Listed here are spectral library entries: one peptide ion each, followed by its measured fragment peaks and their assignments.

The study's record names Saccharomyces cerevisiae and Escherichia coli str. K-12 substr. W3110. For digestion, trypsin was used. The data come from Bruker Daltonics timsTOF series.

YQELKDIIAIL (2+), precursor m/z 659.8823
247.112	8	?
292.133	21	b2
307.147	6	?
328.535	7	?
342.201	6	int DII
372.187	7	?
413.245	7	?
421.174	21	b3
426.746	8	?
442.278	7	?
443.270	6	?
470.288	6	?
472.253	7	?
488.290	9	?
502.273	11	b8++
506.264	9	?
516.312	7	?
516.685	8	?
524.303	10	?
524.804	11	?
534.251	14	b4
537.779	7	?
537.797	11	b9++
541.332	34	?
552.328	18	?
555.341	7	?
566.852	6	?
569.847	7	y10-NH3++
571.819	6	?
573.221	7	?
591.313	8	?
593.011	8	?
594.325	7	b10++
627.415	7	?
642.372	6	?
652.365	9	?
654.416	16	?
671.376	7	?
744.325	6	?
759.362	12	b6-H2O
765.450	8	?
777.373	43	b6
777.410	9	?
783.459	12	?
828.455	8	?
845.433	14	?
848.406	14	?
862.464	36	a7
868.549	7	?
890.457	73	b7
891.480	12	?
914.529	11	?
919.537	16	?
932.494	14	?
958.521	16	?
961.501	54	?
985.527	9	b8-H2O
1003.545	51	b8
1027.635	7	y9
1047.579	7	?
1056.561	8	b9-H2O
1074.580	100	b9
1187.662	15	b10
1216.720	14	?
Probability correct: 0.99

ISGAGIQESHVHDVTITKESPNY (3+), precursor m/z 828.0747
200.139	1	?
258.148	2	b3
329.177	1	b4
386.204	3	b5
393.176	3	y3
471.294	3	a6
480.206	4	y4
499.289	5	b6
609.779	2	?
657.319	1	b13-H2O++
659.323	1	?
670.249	1	?
702.344	2	y12++
715.854	2	b14++
737.339	2	y6
742.699	2	?
743.863	1	?
755.679	1	?
757.383	3	b15-H2O++
757.871	2	b15-NH3++
761.374	4	y21+++
761.691	2	?
762.032	4	?
766.383	4	b15++
768.048	3	?
792.714	3	?
823.737	2	?
838.390	5	y7
863.916	3	y15++
907.439	3	?
928.932	2	?
1049.006	5	y18++
1052.525	1	y9
1052.538	2	?
1113.044	6	y20++
1130.534	1	?
1151.596	4	y10
1152.081	3	?
1167.567	2	?
1177.034	2	?
1185.574	12	?
1331.631	5	b13
1418.653	1	?
1430.703	6	b14
1639.809	4	y14
1643.810	7	?
1654.757	7	?
1657.801	9	?
1873.970	3	b18
1900.929	3	?
1965.941	7	y17-H2O
1983.922	13	y17
2003.034	3	b19
2090.033	3	b20
2099.036	4	?
2154.045	23	y19
2227.081	3	?
2264.048	2	?
2282.101	17	y21
2369.129	33	y22
2371.136	4	?
2463.195	14	?
2482.209	100	prec
2483.481	2	?
Probability correct: 0.99